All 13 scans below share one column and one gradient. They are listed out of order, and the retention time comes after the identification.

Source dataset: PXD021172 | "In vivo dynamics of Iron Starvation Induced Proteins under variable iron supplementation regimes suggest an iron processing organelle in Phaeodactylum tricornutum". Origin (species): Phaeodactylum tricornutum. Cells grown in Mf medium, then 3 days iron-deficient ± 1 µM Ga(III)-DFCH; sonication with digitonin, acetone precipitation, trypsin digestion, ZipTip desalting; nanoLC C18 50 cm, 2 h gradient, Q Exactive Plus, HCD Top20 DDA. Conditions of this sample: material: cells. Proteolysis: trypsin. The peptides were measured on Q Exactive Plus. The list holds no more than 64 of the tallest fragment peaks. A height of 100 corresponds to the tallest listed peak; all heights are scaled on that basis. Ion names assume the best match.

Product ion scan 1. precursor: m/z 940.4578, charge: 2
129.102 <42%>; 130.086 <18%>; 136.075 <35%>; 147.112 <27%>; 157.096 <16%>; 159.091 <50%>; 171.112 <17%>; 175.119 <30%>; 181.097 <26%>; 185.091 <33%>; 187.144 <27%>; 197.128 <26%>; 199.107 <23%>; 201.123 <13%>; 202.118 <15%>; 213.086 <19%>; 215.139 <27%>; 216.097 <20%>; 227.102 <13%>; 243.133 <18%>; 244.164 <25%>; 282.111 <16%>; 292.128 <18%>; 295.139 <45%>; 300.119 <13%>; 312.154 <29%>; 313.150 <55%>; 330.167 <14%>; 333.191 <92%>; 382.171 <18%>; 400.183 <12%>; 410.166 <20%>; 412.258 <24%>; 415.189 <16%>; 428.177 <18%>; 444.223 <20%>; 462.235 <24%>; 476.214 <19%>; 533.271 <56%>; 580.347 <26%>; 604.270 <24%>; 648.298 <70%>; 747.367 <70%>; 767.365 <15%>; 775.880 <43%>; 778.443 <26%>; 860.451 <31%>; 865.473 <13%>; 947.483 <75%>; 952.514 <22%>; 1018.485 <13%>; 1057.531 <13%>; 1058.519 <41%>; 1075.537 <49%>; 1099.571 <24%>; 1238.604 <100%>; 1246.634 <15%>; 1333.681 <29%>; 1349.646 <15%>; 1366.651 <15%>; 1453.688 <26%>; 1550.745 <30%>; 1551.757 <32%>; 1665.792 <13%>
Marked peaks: y1 +K 147.11, y2 +W 333.19, y3 +E 462.24, y4 +A 533.27, y5 +D 648.30, y6 +V 747.37, y7 +I 860.45, y8 +S 947.48, y9 +Q 1075.54, y10 +Y 1238.60, y11 +Q 1366.65, y12 +S 1453.69, y13 +P 1550.75, y13++ 775.88, y14 +D 1665.79, b2 +IT 215.14, b3 +D 330.17, y1-H2O 129.10, y1-NH3 130.09, y3-H2O 444.22, y9-H2O 1057.53, y9-NH3 1058.52, y11-NH3 1349.65, y13-NH3++ 767.37, b2-H2O 197.13, b3-H2O 312.15, a2 187.14, internal PS-CO 157.10, internal PS 185.09, internal SI 201.12, internal DP 213.09, internal SQ 216.10, internal QY 292.13, internal PSQ-H2O 295.14, internal DPS 300.12, internal PSQ 313.15, internal DPSQ 428.18, internal PSQY 476.21, internal PSQYQ 604.27, imm Y 136.08, imm W 159.09, y13 iso1 1551.76
Candidates, best first:
* ITDPSQYQSIVDAEWK [0.99]
RT (min): 58.8

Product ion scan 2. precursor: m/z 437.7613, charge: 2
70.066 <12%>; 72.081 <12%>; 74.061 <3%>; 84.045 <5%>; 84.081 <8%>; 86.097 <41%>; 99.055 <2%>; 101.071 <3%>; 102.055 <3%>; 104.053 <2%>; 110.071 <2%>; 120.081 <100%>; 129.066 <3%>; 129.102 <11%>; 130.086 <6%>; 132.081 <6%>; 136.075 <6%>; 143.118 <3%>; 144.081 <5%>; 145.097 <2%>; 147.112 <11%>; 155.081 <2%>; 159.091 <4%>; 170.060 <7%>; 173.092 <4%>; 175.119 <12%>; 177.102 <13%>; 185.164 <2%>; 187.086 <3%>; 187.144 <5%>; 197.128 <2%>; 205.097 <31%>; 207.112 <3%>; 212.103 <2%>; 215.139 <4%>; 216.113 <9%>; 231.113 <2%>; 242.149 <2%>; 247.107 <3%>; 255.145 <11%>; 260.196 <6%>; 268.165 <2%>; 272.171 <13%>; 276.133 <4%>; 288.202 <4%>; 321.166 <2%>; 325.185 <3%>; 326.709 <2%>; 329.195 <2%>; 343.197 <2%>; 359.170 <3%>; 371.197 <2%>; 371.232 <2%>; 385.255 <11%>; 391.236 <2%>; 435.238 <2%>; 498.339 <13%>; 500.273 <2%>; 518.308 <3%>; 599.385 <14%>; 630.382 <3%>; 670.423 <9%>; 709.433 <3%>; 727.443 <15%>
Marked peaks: y1 +R 175.12, y2 +P 272.17, y3 +I 385.26, y4 +I 498.34, y5 +T 599.39, y6 +A 670.42, y7 +G 727.44, b2 +FG 205.10, b3 +A 276.13, y2-NH3 255.15, y6-H2O++ 326.71, y7-H2O 709.43, b2-H2O 187.09, b4-H2O 359.17, a2 177.10, internal GA-CO 101.07, internal GA 129.07, internal AT-CO 145.10, internal AT-H2O 155.08, internal AT 173.09, internal TI-CO 187.14, internal TI-H2O 197.13, internal TI 215.14, internal GATI 343.20, imm P 70.07, imm T 74.06, imm L/I 86.10, imm F 120.08
Candidates, best first:
* FGATIIPR [0.99]
RT (min): 38.2

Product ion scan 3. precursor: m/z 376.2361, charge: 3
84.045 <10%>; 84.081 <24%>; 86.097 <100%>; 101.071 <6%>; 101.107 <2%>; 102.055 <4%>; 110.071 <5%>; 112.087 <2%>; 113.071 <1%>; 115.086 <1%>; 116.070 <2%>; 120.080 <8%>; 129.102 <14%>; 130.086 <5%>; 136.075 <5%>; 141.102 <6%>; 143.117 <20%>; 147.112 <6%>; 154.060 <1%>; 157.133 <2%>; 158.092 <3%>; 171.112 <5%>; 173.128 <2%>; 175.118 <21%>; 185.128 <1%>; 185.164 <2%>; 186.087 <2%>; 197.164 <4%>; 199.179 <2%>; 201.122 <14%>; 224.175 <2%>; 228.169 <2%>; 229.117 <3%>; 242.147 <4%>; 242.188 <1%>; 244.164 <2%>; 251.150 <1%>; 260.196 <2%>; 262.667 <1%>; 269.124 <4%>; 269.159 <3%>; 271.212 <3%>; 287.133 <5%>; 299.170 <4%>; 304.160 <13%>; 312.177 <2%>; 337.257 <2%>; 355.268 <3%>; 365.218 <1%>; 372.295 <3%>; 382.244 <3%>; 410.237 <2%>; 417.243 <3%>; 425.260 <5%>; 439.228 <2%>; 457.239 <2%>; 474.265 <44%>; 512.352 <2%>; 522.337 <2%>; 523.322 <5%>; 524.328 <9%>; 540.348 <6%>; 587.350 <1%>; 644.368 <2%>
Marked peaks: y1 +R 175.12, y2 +E 304.16, y3 +I 417.24, y4 +G 474.27, y5 +I 587.35, y6 +G 644.37, b2 +KI 242.19, b3 +L 355.27, b5 +QG 540.35, y1-NH3 158.09, y2-NH3 287.13, y4-NH3 457.24, b2-H2O 224.18, b3-H2O 337.26, b5-H2O 522.34, b5-NH3 523.32, a1 101.11, a5 512.35, internal GI-CO 143.12, internal GI 171.11, internal QG 186.09, internal LQ 242.15, internal LQG 299.17, imm E-H2O 84.05, imm K-NH3 84.08, imm L/I 86.10, imm Q 101.07, imm E 102.06, imm R-NH3 112.09
Candidates, best first:
* KILQGIGIER [0.99]
RT (min): 30.2

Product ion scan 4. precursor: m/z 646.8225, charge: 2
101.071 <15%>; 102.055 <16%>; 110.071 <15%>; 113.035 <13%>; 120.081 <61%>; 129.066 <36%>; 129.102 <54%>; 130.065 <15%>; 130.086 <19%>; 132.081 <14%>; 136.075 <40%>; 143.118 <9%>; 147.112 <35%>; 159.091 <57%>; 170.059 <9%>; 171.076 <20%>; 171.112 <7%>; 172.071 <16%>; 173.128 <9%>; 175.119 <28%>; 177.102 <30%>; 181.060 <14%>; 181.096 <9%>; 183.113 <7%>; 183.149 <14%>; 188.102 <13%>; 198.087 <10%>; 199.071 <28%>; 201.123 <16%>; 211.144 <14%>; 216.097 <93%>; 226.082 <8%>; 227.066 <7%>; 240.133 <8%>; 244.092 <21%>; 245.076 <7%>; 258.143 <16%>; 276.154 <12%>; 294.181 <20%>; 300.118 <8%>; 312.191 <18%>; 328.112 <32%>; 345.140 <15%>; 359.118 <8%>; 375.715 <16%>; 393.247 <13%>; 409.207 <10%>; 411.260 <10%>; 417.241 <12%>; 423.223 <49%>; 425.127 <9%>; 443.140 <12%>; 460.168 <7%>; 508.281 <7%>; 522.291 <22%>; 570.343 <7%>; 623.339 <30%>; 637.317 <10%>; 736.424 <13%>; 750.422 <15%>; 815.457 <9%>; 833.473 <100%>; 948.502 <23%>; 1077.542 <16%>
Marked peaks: y1 +K 147.11, y2 +E 276.15, y3 +F 423.22, y4 +V 522.29, y5 +T 623.34, y6 +L 736.42, y7 +P 833.47, y7++ 417.24, y8 +D 948.50, y9 +E 1077.54, b2 +TN 216.10, b3 +E 345.14, b4 +D 460.17, y1-H2O 129.10, y1-NH3 130.09, y2-H2O 258.14, y7-H2O 815.46, b2-H2O 198.09, b2-NH3 199.07, b3-NH3 328.11, b4-NH3 443.14, a2 188.10, internal TV-CO 173.13, internal TV-H2O 183.11, internal PL-CO 183.15, internal TV 201.12, internal PL 211.14, internal NE-H2O 226.08, internal ED-H2O 227.07, internal NE 244.09, internal ED 245.08, internal PLT-H2O 294.18, internal PLT 312.19, internal NED 359.12, internal PLTV 411.26, imm E 102.06, imm F 120.08
Candidates, best first:
* TNEDPLTVFEK [0.99]
RT (min): 52.9

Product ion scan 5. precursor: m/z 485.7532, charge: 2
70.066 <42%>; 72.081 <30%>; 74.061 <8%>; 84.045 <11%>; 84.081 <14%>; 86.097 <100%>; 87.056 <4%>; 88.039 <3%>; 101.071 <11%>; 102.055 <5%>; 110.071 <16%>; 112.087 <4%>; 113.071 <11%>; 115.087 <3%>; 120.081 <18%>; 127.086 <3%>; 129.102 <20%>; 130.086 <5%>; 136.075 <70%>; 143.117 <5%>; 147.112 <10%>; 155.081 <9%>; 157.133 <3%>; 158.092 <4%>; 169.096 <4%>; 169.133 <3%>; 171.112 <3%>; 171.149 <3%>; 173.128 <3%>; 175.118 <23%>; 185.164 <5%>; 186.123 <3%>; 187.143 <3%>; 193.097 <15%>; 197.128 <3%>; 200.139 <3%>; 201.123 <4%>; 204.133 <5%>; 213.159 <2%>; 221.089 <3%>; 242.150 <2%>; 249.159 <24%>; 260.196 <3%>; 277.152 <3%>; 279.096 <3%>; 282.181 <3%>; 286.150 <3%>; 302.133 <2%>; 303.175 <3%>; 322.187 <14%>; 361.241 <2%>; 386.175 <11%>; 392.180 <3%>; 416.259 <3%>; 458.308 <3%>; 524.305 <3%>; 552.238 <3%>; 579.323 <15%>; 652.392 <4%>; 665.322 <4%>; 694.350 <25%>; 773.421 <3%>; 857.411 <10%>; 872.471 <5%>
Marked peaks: y1 +R 175.12, y2 +Q 303.18, y3 +I 416.26, y4 +Y 579.32, y5 +D 694.35, y6 +Y 857.41, b2 +LY 277.15, b3 +D 392.18, y1-NH3 158.09, y2-NH3 286.15, a2 249.16, internal IQ 242.15, internal YD 279.10, imm Q-NH3 84.05, imm L/I 86.10, imm D 88.04, imm Q 101.07, imm R-NH3 112.09, imm Y 136.08
Candidates, best first:
* LYDYIQR [0.99]
RT (min): 33.1

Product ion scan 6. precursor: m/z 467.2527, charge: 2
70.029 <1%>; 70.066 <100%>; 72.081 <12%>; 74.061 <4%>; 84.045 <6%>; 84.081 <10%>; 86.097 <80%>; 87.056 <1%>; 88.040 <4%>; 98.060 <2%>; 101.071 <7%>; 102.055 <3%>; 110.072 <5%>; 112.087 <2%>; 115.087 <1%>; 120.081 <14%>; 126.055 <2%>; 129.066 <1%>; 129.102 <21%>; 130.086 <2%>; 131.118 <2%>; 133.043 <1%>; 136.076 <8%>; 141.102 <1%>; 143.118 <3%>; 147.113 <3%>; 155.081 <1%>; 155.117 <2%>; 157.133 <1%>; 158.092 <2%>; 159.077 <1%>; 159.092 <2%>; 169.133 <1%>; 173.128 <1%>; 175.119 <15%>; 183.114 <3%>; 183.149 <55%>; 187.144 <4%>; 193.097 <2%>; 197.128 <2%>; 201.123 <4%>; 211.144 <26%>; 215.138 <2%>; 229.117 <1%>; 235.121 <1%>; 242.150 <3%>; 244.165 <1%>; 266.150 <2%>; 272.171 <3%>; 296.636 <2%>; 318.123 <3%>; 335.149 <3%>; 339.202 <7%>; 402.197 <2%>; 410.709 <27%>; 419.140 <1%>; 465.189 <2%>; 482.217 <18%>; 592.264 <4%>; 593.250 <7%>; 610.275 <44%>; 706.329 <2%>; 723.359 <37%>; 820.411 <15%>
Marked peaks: y1 +R 175.12, y2 +C(cam) 335.15, y3 +F 482.22, y4 +Q 610.28, y5 +L 723.36, y6 +P 820.41, y6++ 410.71, b2 +LP 211.14, y1-NH3 158.09, y2-NH3 318.12, y3-NH3 465.19, y4-H2O 592.26, y4-NH3 593.25, y5-NH3 706.33, y6-NH3++ 402.20, a2 183.15, internal LQ 242.15, internal PLQ 339.20, imm P 70.07, imm Q-NH3 84.05, imm L/I 86.10, imm Q 101.07, imm R-NH3 112.09, imm F 120.08, imm C(cam) 133.04
Candidates, best first:
* LPLQFC(cam)R [0.99]
RT (min): 40.2

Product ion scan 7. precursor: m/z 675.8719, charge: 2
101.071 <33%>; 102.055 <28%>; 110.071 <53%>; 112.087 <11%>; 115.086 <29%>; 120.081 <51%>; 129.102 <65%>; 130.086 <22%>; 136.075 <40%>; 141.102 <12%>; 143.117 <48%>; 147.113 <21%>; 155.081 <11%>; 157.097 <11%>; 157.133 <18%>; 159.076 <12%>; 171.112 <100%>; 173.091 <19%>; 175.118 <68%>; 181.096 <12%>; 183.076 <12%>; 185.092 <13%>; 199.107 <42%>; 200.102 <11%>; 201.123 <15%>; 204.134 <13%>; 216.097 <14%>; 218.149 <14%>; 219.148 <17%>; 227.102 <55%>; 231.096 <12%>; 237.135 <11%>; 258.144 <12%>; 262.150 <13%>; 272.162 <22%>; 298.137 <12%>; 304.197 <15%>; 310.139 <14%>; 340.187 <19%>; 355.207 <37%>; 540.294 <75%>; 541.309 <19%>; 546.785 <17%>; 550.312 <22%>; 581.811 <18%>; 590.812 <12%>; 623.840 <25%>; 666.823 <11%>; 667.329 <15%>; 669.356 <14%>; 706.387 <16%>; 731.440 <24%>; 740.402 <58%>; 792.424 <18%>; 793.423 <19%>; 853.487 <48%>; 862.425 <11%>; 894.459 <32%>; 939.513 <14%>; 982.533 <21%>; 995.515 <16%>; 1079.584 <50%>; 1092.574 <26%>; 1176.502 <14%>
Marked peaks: y1 +K 147.11, y2 +A 218.15, y3 +H 355.21, y5 +SV 541.31, y6 +Q 669.36, y7 +A 740.40, y8 +I 853.49, y9 +E 982.53, y10 +P 1079.58, y10++ 540.29, y11++ +T 590.81, b2 +VA 171.11, b3 +T 272.16, y1-H2O 129.10, y1-NH3 130.09, y2-NH3 201.12, y11-H2O++ 581.81, b8-H2O 792.42, a2 143.12, internal AT-H2O 155.08, internal AT 173.09, internal TP-H2O 181.10, internal TP 199.11, internal AQ 200.10, internal QS 216.10, internal PE 227.10, internal VH 237.14, internal PEI 340.19, imm Q 101.07, imm E 102.06, imm H 110.07
Candidates, best first:
* VATPEIAQSVHAK [0.99]
RT (min): 23.1

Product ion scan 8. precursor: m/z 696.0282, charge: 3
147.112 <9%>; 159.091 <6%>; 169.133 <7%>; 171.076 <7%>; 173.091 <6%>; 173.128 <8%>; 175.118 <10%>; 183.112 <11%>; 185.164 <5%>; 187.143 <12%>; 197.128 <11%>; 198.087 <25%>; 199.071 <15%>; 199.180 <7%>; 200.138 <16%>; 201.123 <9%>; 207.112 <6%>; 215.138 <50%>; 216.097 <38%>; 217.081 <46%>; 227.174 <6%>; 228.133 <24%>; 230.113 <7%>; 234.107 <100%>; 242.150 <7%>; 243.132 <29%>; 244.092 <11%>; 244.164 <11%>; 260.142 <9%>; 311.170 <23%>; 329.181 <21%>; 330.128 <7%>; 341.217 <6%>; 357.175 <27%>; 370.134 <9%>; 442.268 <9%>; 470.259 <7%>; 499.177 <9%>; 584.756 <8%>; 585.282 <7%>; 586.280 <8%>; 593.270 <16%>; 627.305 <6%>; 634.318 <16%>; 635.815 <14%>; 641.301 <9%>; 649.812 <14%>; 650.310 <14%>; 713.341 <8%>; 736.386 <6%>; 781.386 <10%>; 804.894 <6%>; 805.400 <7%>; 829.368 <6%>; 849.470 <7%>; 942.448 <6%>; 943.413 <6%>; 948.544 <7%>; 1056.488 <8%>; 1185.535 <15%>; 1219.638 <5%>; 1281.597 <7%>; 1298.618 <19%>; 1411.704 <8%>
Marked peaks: y2 +TN 234.11, b2 +LE 243.13, b3 +N 357.18, b4 +L 470.26, b5 +D 585.28, b6 +Q 713.34, b10 1185.54, b10++ 593.27, b11 +L 1298.62, b11++ 649.81, b12 +I 1411.70, y2-H2O 216.10, y2-NH3 217.08, y4-H2O 442.27, b10-NH3++ 584.76, b11-NH3 1281.60, b11-NH3++ 641.30, b14-H2O++ 804.89, a2 215.14, a3 329.18, internal LI-CO 199.18, internal NL-CO 200.14, internal LI 227.17, internal NL 228.13, internal EN 244.09, internal NLI 341.22, b11++ iso1 650.31, b14-H2O++ iso1 805.40
Candidates, best first:
* LENLDQKDDNLINTLITN [0.99]
RT (min): 66.6

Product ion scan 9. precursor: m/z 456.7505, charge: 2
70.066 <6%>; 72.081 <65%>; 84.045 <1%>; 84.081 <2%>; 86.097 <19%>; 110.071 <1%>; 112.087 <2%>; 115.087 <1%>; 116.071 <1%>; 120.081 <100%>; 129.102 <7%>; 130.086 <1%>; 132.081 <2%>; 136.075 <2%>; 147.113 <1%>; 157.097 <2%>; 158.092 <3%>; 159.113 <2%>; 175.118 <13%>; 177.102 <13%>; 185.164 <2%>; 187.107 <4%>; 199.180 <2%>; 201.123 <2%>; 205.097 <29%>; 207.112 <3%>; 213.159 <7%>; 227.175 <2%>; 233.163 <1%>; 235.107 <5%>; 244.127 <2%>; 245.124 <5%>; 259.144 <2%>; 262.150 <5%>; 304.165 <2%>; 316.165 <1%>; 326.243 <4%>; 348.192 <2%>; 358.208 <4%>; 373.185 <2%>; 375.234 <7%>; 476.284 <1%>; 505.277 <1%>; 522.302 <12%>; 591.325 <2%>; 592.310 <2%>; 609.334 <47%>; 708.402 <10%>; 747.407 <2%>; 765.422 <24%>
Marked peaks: y1 +R 175.12, y2 +S 262.15, y3 +L 375.23, y4 +F 522.30, y5 +S 609.33, y6 +V 708.40, y7 +G 765.42, b2 +FG 205.10, b3 +V 304.17, y1-NH3 158.09, y2-NH3 245.12, y3-NH3 358.21, y4-NH3 505.28, y5-H2O 591.33, y5-NH3 592.31, y7-H2O 747.41, b4-H2O 373.19, a2 177.10, internal GV-CO 129.10, internal GV 157.10, internal VS-CO 159.11, internal VS 187.11, internal LS 201.12, internal SF-CO 207.11, internal SF 235.11, internal GVS 244.13, internal SFL 348.19, imm V 72.08, imm L/I 86.10, imm R-NH3 112.09, imm F 120.08
Candidates, best first:
* FGVSFLSR [0.99]
RT (min): 51.4

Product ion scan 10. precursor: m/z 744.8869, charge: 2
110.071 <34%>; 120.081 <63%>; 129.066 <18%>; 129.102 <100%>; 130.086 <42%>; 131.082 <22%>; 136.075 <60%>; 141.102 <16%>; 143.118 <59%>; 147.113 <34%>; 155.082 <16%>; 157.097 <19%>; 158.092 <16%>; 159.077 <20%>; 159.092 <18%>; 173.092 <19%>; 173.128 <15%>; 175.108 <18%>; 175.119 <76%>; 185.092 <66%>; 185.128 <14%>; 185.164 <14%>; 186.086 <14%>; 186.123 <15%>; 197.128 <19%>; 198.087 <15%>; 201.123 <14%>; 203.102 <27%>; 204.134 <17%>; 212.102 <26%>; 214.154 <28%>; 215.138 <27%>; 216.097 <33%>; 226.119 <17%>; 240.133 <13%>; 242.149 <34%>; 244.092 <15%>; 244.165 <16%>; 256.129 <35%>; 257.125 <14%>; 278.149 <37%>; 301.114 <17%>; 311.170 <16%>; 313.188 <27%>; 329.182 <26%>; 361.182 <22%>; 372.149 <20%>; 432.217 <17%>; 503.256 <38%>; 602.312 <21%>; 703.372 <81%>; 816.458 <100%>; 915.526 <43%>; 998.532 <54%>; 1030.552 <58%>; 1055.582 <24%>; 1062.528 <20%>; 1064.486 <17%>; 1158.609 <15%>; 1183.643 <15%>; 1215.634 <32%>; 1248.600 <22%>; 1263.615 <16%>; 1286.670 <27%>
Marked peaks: y1 +R 175.12, y3 +GE 361.18, y4 +A 432.22, y5 +A 503.26, y7 +TV 703.37, y8 +L 816.46, y9 +V 915.53, y10 +D 1030.55, y11 +Q 1158.61, y12 +G 1215.63, y13 +A 1286.67, b2 +TT 203.10, y1-NH3 158.09, b2-H2O 185.09, b3-H2O 256.13, a2 175.11, internal VAA 242.15, internal AGQ 257.13, internal GQD 301.11, internal AGQD 372.15
Candidates, best first:
* TTAGQDVLTVAAGER [0.99]
RT (min): 40.4

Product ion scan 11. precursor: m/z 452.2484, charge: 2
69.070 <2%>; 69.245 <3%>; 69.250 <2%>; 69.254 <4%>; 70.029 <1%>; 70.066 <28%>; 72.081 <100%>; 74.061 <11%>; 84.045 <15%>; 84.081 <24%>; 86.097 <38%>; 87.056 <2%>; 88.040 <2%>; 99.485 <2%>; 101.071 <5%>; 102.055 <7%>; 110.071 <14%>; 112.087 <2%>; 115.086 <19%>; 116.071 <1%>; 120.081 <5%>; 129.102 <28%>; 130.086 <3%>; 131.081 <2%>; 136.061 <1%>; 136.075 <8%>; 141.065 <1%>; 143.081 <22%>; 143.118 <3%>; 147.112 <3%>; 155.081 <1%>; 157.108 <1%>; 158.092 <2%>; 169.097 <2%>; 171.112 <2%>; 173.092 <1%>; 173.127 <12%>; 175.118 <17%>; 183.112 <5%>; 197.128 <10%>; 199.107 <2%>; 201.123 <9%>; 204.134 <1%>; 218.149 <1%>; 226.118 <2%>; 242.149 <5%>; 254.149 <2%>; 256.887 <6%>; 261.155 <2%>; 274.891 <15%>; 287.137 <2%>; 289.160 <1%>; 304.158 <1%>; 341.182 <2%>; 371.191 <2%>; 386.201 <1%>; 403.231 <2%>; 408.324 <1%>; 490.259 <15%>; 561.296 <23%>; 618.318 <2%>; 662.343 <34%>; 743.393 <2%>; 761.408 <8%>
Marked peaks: y1 +R 175.12, y2 +E 304.16, y3 +V 403.23, y4 +S 490.26, y5 +A 561.30, y6 +T 662.34, y7 +V 761.41, b2 +AA 143.08, b3 +V 242.15, y1-H2O 157.11, y1-NH3 158.09, y2-NH3 287.14, y3-NH3 386.20, y7-H2O 743.39, a2 115.09, internal AV-CO 143.12, internal TA-H2O 155.08, internal AV 171.11, internal TA 173.09, internal VT-CO 173.13, internal VT-H2O 183.11, internal VT 201.12, imm V 72.08, imm T 74.06, imm E-H2O 84.05, imm E 102.06, imm R-NH3 112.09
Candidates, best first:
* AAVTASVER [0.99]
RT (min): 15.3

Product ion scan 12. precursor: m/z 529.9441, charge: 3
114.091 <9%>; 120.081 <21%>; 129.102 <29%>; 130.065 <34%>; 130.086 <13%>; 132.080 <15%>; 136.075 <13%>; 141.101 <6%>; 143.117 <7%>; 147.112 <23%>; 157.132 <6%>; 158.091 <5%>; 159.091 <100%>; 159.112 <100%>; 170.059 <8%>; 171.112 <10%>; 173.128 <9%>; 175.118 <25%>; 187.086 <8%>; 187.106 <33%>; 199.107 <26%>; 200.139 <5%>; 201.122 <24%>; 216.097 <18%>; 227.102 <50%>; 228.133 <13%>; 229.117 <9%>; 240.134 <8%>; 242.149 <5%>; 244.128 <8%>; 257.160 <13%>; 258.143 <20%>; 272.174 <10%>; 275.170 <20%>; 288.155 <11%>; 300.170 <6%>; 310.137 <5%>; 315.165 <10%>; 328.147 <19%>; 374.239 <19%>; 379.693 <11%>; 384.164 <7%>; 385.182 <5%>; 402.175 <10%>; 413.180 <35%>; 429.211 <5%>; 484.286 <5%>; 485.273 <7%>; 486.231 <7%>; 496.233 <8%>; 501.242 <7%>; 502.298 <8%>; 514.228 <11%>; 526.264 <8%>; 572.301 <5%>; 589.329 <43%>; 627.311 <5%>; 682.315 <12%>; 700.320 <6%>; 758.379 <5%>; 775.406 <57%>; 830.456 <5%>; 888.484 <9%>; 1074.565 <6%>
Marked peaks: y1 +K 147.11, y2 +Q 275.17, y3 +V 374.24, y4 +Q 502.30, y5 +S 589.33, y6 +W 775.41, y7 +I 888.48, y8 +W 1074.57, b2 +SV 187.11, b3 +T 288.16, b6 +PEW 700.32, y1-H2O 129.10, y1-NH3 130.09, y2-H2O 257.16, y2-NH3 258.14, y4-H2O 484.29, y4-NH3 485.27, y5-NH3 572.30, y6-NH3 758.38, y6-NH3++ 379.69, b5-H2O 496.23, b6-H2O 682.32, a2 159.11, internal TP-CO 171.11, internal VT-CO 173.13, internal TP 199.11, internal QV-CO 200.14, internal VT 201.12, internal SQ 216.10, internal PE 227.10, internal QV 228.13, internal WI-CO 272.17, internal WI 300.17, internal TPE-H2O 310.14, internal SQV 315.17, internal TPE 328.15, internal WSQ-H2O 384.16, internal WSQ 402.18, internal PEW 413.18, internal EWI 429.21, internal WSQV 501.24, internal TPEW 514.23, internal PEWI 526.26, imm W 159.09
Candidates, best first:
* SVTPEWIWSQVQK [0.99]
RT (min): 64.8

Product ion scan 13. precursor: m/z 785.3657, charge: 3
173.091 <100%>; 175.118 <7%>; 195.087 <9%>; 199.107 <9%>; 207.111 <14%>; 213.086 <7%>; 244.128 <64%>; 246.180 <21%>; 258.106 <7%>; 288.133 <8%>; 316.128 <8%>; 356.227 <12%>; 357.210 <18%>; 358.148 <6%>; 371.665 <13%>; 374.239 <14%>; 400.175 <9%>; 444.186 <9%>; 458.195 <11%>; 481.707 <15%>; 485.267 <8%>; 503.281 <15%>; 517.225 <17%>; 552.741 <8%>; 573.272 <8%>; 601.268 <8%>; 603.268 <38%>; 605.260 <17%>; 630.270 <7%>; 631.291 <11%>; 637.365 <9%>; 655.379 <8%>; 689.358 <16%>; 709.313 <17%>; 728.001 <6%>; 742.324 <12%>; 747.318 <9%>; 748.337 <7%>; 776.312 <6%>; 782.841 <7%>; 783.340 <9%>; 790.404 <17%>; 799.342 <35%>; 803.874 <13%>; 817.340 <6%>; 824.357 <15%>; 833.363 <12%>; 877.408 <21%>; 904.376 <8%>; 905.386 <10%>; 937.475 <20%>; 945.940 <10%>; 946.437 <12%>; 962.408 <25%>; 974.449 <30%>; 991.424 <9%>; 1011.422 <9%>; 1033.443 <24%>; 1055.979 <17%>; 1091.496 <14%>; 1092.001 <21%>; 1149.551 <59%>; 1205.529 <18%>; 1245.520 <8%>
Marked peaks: y2 +VK 246.18, y3 +Q 374.24, y4 +E 503.28, y5 +W 689.36, y6 +T 790.40, y7 +F 937.48, y9 +PD 1149.55, y13++ 803.87, y14++ +F 877.41, y15++ +H 945.94, y16++ +G 974.45, y17++ +Y 1055.98, y18++ +A 1091.50, y18+++ 728.00, b2 +TA 173.09, b3 +A 244.13, b6 +YGH 601.27, b7 +F 748.34, b11 1205.53, b11++ 603.27, b13++ +PD 709.31, b14++ +F 782.84, b15++ +T 833.36, y3-H2O 356.23, y3-NH3 357.21, y4-H2O 485.27, b15-H2O++ 824.36, a6 573.27, internal GH 195.09, internal DP 213.09, internal EQ 258.11, internal TW 288.13, internal WE 316.13, internal YGH 358.15, internal WEQ 444.19, internal GRED 458.20, b14++ iso1 783.34, y15++ iso1 946.44, y18++ iso1 1092.00
Candidates, best first:
* TAAYGHFGREDPDFTWEQVK [0.99]
RT (min): 42.8